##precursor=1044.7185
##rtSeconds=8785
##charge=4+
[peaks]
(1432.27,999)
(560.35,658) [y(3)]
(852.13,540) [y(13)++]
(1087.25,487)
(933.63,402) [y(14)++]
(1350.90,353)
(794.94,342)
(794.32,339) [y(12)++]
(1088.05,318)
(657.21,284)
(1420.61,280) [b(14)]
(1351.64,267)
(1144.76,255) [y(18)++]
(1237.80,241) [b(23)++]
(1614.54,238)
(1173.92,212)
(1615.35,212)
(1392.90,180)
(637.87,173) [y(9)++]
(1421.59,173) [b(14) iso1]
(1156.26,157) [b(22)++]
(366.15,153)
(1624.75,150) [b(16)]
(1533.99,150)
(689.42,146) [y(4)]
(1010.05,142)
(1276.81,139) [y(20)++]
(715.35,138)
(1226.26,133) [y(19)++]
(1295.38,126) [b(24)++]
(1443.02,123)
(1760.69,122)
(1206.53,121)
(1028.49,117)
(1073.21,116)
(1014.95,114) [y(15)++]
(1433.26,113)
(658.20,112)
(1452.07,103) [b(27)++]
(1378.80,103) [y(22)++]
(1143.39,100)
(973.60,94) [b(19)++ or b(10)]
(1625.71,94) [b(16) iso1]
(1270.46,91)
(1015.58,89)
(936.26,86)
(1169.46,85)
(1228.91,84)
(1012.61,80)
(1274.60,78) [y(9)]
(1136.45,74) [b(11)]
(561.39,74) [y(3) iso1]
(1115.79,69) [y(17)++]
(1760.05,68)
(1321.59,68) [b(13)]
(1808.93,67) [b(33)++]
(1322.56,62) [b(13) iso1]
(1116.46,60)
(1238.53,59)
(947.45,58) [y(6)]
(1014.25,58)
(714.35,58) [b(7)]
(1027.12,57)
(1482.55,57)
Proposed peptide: LSEALAEDGSYNAVGFTYGSDYYDPSEPTEEEEPSK[TMT6plex]
Confidence in the match: 0.90
Molecular formula: C180[13C]4H264N39[15N]O71 | Mass error: +1.6 ppm | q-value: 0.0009 | Source protein: Splicing factor, suppressor of white-apricot homolog (SFSWAP, Q12872) | Position in protein: 136-171 | Protein's organism: Homo sapiens | Residues the ladder does not order: L1-E7, D8-Y11, N12-A13, G15-F16, S20-D21, P25-E27, P28-E30, P34-K36

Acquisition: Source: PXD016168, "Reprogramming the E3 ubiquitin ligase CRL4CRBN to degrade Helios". The sample was prepared from Homo sapiens. Conditions of this sample: run type: fraction series; strain: Jurkat; material: cells; health: T-cell acute lymphoblastic leukemia cell line; time: 4 hours; tmt channels: vehicle (DMSO) x3, ALV1 1 µM, ALV2 1 µM; fraction: 2. Cleavage enzyme: trypsin. Acquisition: CID on Orbitrap Fusion Lumos. Fragment tolerance: 0.5 m/z.